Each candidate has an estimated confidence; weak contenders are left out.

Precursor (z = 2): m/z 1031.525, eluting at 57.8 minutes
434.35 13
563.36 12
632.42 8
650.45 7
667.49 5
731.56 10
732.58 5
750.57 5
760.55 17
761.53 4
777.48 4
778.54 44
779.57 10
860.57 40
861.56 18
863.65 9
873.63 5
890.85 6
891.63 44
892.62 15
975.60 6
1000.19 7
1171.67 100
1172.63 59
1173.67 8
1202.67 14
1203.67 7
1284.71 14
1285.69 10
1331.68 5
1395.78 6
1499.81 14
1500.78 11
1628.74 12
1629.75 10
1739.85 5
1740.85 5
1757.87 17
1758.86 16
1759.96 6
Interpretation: [+304.2054]-EESQIPVDEVFFYR
Probability correct: 99%
Modifications: an iTRAQ 8-plex tag on the N-terminus; Elemental formula: C88[13C]7H140N21[15N]O29; Matched intensity: 84%; Bonds covered: 8 of 13; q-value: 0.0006; Precursor neutral mass: 2061.035 Da
Assigned peaks: 731.56 -> y5, 860.57 -> y6, 975.60 -> y7, 1171.67 -> y9, 1284.71 -> y10, 1499.81 -> y12, 1628.74 -> y13, 434.35 -> b1, 563.36 -> b2, 650.45 -> b3, 778.54 -> b4, 891.63 -> b5, 1202.67 -> b8, 1331.68 -> b9, 1395.78 -> y11-NH3, 760.55 -> b4-H2O, 873.63 -> b5-H2O, 863.65 -> a5, 732.58 -> y5 isotope, 779.57 -> b4 isotope, 861.56 -> y6 isotope, 892.62 -> b5 isotope, 1172.63 -> y9 isotope, 1203.67 -> b8 isotope, 1285.69 -> y10 isotope, 1500.78 -> y12 isotope, 1629.75 -> y13 isotope

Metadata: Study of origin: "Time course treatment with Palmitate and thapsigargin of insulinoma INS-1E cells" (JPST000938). This one is from Rattus rattus. Experimental condition: material: INS-1E insulinoma cells; strain: INS-1E. Protease for the digest: trypsin. Note that the data were acquired on LTQ Orbitrap Velos with CID fragmentation. Fragment tolerance: 0.5 m/z.